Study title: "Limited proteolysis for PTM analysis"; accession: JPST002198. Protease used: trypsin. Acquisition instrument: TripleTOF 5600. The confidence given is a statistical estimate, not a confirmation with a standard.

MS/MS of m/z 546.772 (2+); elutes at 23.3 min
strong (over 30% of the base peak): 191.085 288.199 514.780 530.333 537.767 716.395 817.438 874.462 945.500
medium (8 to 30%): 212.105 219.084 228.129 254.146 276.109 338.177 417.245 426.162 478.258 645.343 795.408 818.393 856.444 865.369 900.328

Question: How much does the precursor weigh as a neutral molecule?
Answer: It is 1091.529 Da, since (m/z − 1.00728) × 2 gives that value.

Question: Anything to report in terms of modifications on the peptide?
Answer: Yes; oxidation on M1.

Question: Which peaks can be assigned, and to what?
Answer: 288.20 -> y(2), 417.25 -> y(3), 530.33 -> y(4), 716.40 -> y(6), 817.44 -> y(7), 874.46 -> y(8), 945.50 -> y(9), 219.08 -> b(2), 856.44 -> y(8)-H2O, 212.11 -> b(3)-CH4SO, 191.09 -> a(2), 537.77 -> precursor-H2O(2+)

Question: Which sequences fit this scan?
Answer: M[Oxidation]AGTADIEIR [99%]

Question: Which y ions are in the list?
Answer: y2, y3, y4, y6, y7, y8 and y9.